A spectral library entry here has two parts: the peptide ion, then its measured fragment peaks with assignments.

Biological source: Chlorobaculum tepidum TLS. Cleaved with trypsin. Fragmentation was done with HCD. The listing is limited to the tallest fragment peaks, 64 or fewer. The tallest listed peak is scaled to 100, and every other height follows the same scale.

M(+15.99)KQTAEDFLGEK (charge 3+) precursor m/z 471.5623
205.098 3
207.129 3
212.140 3 b2-CH4SO
219.149 61
229.094 4
230.615 2
233.165 2
235.108 5
239.128 3
242.648 4
244.120 3 b4-H2O++
245.077 3
246.182 3
247.108 3
247.144 7
247.640 3
257.128 3
258.146 5 y2-H2O
263.103 3
274.647 3
276.138 4 b2
276.156 4 y2
293.114 3
294.149 3
303.203 13
333.177 27 y3
365.187 3
404.156 2
404.197 4 b3
421.716 3
428.250 3 y4-H2O
432.152 6
439.219 3
446.262 14 y4
449.178 3
466.267 8
487.232 3 b4-H2O
494.233 2
503.226 5
504.228 5
505.244 8 b4
521.256 3
531.221 6
532.224 8
549.248 4
576.280 4 b5
593.331 11 y5
594.296 5
637.329 4
638.334 8
657.292 5
658.295 9
679.291 2
694.352 49
695.355 100
708.357 18 y6
763.396 3
764.403 8
819.386 5 y7-H2O
828.399 8
837.398 12 y7
841.422 8
842.423 58
844.453 4
Match confidence: 0.99

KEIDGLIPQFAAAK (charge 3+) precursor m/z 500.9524
197.128 4
197.165 4
198.124 8 int PQ-CO
200.139 3 y2-H2O
215.139 3
216.102 3
218.150 11 y2
219.113 4 int FA
226.119 40 int PQ
230.150 4 a2
240.134 5 b2-H2O
242.150 4
258.145 9 b2
286.140 12 int IDG
289.187 9 y3
290.150 8 int FAA
316.130 3
330.145 4
347.172 4 int QFA
353.219 7 b3-H2O
358.193 7 y7-NH3++
360.225 15 y4
361.188 3 int FAAA
366.706 54 y7++
371.229 19 b3
373.187 19 int PQF
399.224 9 int IDGL
401.181 4
415.183 4 int EIDG
440.249 3
444.224 18 int PQFA
445.221 3
464.248 3
486.257 7 b4
487.266 7
507.293 34 y5
512.304 3
515.262 14 int PQFAA
525.268 7 b5-H2O
528.268 4
543.278 24 b5
558.304 6
569.271 3
586.300 11 int PQFAAA
592.309 4
592.810 5
611.343 4
612.417 3
617.344 4
618.326 11 y6-NH3
620.341 3
628.367 16 a6
635.352 16 y6
638.351 18 b6-H2O
656.362 97 b6
656.833 5
697.366 4
732.405 100 y7
741.451 5 a7
769.445 14 b7
789.011 3
792.357 3
832.376 3
903.414 3
Match confidence: 0.99

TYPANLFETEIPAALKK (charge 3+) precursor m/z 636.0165
186.087 2 int AN
192.102 7
193.097 6
200.139 3 int NL-CO
204.581 2
213.087 2 int ET-H2O
219.112 2
228.134 3 int NL
231.098 4 int ET
237.123 100 a2
240.134 10 int PAA
242.186 3 int LK
265.118 11 b2
275.208 7 y2
283.140 25 int PAN
306.817 2
314.213 10 y6++
325.223 5
353.219 9 int IPAA
368.230 10
375.202 2 int NLF
378.189 3
379.199 2
388.292 4 y3
396.224 13 int PANL
401.215 2
442.713 2
459.329 4 y4
481.313 8 int PAALK
488.780 2
498.271 3
499.326 2
506.045 2
507.256 2
515.298 6
526.266 3
530.368 3 y5
531.261 2
543.292 5 int PANLF
627.419 54 y6
642.322 2 b6-H2O
644.341 2
655.310 2
672.337 7 int PANLFE
737.422 2 y13++
740.504 9 y7
755.371 3
773.381 3
813.460 2
821.463 13 y15++
857.206 2
867.385 2
869.544 5 y8
884.415 6
902.425 10
970.592 13 y9
1007.312 2
1015.510 5
1099.634 17 y10
1246.703 17 y11
1359.786 4 y12
1385.758 2
1473.827 2 y13
1556.829 2
Match confidence: 0.99

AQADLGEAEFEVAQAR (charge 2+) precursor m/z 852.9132
183.076 32 b2-NH3
187.071 8 int AD
188.133 3
195.343 3
196.928 3
200.093 5
200.103 63 b2
201.087 6 int EA
201.123 11 int DL-CO
212.103 4
229.118 6 int DL
229.130 4 y2-NH3
235.382 3
246.156 7 y2
254.113 4 b3-NH3
254.150 3
258.108 9 int GEA
268.166 5
271.140 14 b3
277.119 5 int EF
297.119 4
300.156 12 int ADL
315.129 9 int QAD
369.141 14 b4-NH3
371.193 8 int LGEA
374.215 11 y3
386.167 11 b4
387.188 7
428.220 3
445.251 20 y4
454.230 5
468.209 6
471.255 6
477.199 6 int EAEF
486.220 4
544.321 21 y5
603.301 4
673.363 11 y6
685.318 3 b7
749.936 4
820.432 33 y7
836.424 6
844.009 4
844.434 4
892.245 3
913.415 3
931.459 4 y8-H2O
949.474 25 y8
955.675 4
1020.511 60 y9
1131.538 5 y10-H2O
1149.552 19 y10
1188.562 9 y11-H2O
1205.591 29
1206.578 100 y11
1207.339 4
1319.660 29 y12
1434.684 19 y13
1505.724 22 y14
1506.729 23 y14 M+1
Match confidence: 0.99